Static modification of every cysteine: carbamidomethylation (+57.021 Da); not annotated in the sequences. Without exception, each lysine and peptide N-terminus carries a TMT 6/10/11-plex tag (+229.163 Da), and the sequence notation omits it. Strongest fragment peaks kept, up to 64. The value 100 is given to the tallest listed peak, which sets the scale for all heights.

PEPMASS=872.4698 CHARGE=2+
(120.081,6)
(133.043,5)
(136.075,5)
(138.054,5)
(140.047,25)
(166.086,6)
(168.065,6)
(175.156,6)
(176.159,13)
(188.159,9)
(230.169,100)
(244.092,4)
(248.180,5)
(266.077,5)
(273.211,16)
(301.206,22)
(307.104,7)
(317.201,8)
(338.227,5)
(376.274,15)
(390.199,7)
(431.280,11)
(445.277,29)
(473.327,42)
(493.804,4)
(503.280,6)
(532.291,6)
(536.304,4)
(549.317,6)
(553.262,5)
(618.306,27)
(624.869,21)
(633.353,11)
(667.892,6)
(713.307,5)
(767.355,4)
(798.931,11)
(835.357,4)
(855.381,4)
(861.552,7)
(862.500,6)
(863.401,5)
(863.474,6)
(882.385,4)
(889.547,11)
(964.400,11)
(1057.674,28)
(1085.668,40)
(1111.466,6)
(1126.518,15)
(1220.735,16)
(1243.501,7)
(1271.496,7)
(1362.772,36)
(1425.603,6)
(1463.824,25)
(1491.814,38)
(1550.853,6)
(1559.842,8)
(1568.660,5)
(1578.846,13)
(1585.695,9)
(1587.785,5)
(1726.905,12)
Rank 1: STNKPVYNESF
Assignment confidence: 99%
Molecular formula: C73[13C]8H124N16[15N]2O24
Calculated mass: 1742.9245 Da
Error: +0.3 ppm
Share of listed intensity explained: 45%
Cleavages seen: 9 of 10
Taxon: Nematostella vectensis
Measured neutral mass: 1742.925 Da
Termini: one end was not made by the enzyme
Identified fragments:
(120.081,6) Imm-F
(133.043,5) none
(136.075,5) Imm-Y
(138.054,5) none
(140.047,25) none
(166.086,6) y1
(168.065,6) none
(175.156,6) none
(176.159,13) none
(188.159,9) none
(230.169,100) whole tag
(244.092,4) none
(248.180,5) none
(266.077,5) none
(273.211,16) none
(301.206,22) none
(307.104,7) none
(317.201,8) b1
(338.227,5) none
(376.274,15) none
(390.199,7) none
(431.280,11) none
(445.277,29) none
(473.327,42) none
(493.804,4) b5 2+
(503.280,6) none
(532.291,6) b3
(536.304,4) none
(549.317,6) none
(553.262,5) none
(618.306,27) none
(624.869,21) b7 2+
(633.353,11) none
(667.892,6) none
(713.307,5) none
(767.355,4) none
(798.931,11) none
(835.357,4) none
(855.381,4) y7
(861.552,7) a4
(862.500,6) none
(863.401,5) none
(863.474,6) none
(882.385,4) none
(889.547,11) b4
(964.400,11) none
(1057.674,28) a6
(1085.668,40) b6
(1111.466,6) none
(1126.518,15) none
(1220.735,16) none
(1243.501,7) none
(1271.496,7) none
(1362.772,36) b8
(1425.603,6) none
(1463.824,25) a9
(1491.814,38) b9
(1550.853,6) a10
(1559.842,8) none
(1568.660,5) none
(1578.846,13) b10
(1585.695,9) none
(1587.785,5) none
(1726.905,12) none

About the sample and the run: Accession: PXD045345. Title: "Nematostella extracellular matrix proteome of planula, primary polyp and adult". Organism(s): Nematostella vectensis. Digestion was done with trypsin. The instrument in this experiment was Q Exactive.